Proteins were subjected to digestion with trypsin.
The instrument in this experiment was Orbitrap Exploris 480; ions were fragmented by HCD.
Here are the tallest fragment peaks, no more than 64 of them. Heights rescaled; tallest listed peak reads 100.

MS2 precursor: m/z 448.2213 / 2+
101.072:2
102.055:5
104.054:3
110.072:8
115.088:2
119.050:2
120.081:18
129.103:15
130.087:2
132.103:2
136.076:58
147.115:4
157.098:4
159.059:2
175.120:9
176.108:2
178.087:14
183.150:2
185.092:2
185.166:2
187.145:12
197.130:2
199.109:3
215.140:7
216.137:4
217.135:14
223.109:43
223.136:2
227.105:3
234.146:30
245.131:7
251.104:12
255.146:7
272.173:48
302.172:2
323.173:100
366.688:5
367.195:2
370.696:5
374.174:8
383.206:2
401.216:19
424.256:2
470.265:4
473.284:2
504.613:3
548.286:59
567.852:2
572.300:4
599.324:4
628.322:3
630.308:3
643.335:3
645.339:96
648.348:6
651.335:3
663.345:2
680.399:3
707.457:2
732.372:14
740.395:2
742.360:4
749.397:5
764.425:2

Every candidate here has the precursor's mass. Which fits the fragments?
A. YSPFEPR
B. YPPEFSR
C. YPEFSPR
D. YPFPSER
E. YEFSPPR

A fits best. Matches (b and y ions) = 9 for A, 3 for B, 4 for C, 3 for D and 5 for E.

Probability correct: 0.99
Ions assigned:
102.055  immonium E
120.081  immonium F
136.076  immonium Y
157.098  int(SP-CO)
175.120  y1
185.092  int(SP)
199.109  int(EP-CO)
217.135  int(PF-CO)
223.109  a2
227.105  int(EP)
245.131  int(PF)
251.104  b2
255.146  y2-NH3
272.173  y2
323.173  y5^2
366.688  y6^2
374.174  int(PFE)
383.206  y3-H2O
401.216  y3
548.286  y4
645.339  y5
732.372  y6